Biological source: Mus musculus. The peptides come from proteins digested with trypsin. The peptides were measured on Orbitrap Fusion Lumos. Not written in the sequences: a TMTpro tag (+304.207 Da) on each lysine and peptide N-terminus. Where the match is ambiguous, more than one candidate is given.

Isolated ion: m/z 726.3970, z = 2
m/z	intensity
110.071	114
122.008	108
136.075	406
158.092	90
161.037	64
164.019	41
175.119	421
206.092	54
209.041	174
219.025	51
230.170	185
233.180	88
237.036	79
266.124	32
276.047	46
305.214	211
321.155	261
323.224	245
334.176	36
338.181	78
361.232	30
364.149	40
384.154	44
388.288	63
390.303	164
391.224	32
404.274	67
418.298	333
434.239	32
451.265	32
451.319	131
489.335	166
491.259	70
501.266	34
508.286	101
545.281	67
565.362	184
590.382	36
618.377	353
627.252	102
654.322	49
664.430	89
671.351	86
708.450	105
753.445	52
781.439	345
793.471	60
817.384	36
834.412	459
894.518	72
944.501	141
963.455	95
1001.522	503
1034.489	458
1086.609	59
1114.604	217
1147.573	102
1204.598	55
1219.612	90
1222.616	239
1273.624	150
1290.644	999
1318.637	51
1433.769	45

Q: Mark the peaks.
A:
1001.522  b6
834.412  y6
1034.489  y8
175.119  y1
136.075  imm. Y
618.377  b3
781.439  b4
418.298  b1
321.155  y2-NH3
1114.604  b7
305.214  whole tag
489.335  b2
390.303  a1
944.501  b5
508.286  y4
963.455  y7
158.092  y1-NH3
671.351  y5
338.181  y2
491.259  y4-NH3
1086.609  a7
753.445  a4
654.322  y5-NH3
384.154  int. YYG
364.149  int. AEY
590.382  a3
817.384  y6-NH3
334.176  int. YGL
434.239  y3-NH3
451.265  y3

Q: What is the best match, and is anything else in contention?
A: LAEYYGLYR
Match confidence: 99%

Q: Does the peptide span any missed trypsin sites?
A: No.

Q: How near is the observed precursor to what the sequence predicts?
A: m/z (calc) = 726.3963; error = +0.9 ppm.

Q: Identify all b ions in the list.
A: b1, b2, b3, b4, b5, b6 and b7.